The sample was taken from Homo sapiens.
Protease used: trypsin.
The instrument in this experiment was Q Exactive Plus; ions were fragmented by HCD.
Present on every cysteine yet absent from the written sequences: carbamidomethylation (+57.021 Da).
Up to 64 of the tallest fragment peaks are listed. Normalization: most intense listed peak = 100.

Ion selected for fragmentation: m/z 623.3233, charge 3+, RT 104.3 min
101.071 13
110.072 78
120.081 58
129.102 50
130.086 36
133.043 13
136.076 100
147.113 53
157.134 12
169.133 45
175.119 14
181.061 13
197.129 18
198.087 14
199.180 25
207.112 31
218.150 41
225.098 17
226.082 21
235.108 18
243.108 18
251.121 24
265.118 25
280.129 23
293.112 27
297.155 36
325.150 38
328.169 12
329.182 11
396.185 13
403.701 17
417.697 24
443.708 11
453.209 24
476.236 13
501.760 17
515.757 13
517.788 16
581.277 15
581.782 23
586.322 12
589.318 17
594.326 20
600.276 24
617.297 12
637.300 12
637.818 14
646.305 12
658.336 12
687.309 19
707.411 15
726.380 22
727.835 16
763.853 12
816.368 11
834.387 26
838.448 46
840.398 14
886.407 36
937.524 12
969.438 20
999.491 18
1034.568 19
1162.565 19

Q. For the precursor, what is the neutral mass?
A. Neutral mass: 1866.948 Da; formula: (m/z − 1.00728) × 3.

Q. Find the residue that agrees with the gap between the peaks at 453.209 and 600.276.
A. The residue matching the gap of 147.067 is phenylalanine (F), residue mass 147.068.

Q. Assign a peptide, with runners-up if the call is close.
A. DSLHFPHPVMIYANVK
How sure: 99%

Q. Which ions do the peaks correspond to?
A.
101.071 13 n/a
110.072 78 imm. H
120.081 58 imm. F
129.102 50 y1-H2O
130.086 36 y1-NH3
133.043 13 n/a
136.076 100 imm. Y
147.113 53 y1
157.134 12 n/a
169.133 45 internal PV-CO
175.119 14 n/a
181.061 13 n/a
197.129 18 internal PV
198.087 14 n/a
199.180 25 n/a
207.112 31 internal YA-CO
218.150 41 n/a
225.098 17 n/a
226.082 21 n/a
235.108 18 internal YA
243.108 18 n/a
251.121 24 n/a
265.118 25 n/a
280.129 23 n/a
293.112 27 n/a
297.155 36 n/a
325.150 38 n/a
328.169 12 internal PVM
329.182 11 n/a
396.185 13 n/a
403.701 17 n/a
417.697 24 b7²⁺
443.708 11 n/a
453.209 24 b4
476.236 13 n/a
501.760 17 n/a
515.757 13 b9²⁺
517.788 16 y9²⁺
581.277 15 b10²⁺
581.782 23 n/a
586.322 12 y10²⁺
589.318 17 n/a
594.326 20 y5
600.276 24 b5
617.297 12 n/a
637.300 12 n/a
637.818 14 b11²⁺
646.305 12 n/a
658.336 12 n/a
687.309 19 n/a
707.411 15 y6
726.380 22 n/a
727.835 16 n/a
763.853 12 n/a
816.368 11 b7-H2O
834.387 26 b7
838.448 46 y7
840.398 14 n/a
886.407 36 n/a
937.524 12 y8
969.438 20 n/a
999.491 18 n/a
1034.568 19 y9
1162.565 19 n/a

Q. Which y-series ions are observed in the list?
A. y1, y5, y6, y7, y8, y9 and y10.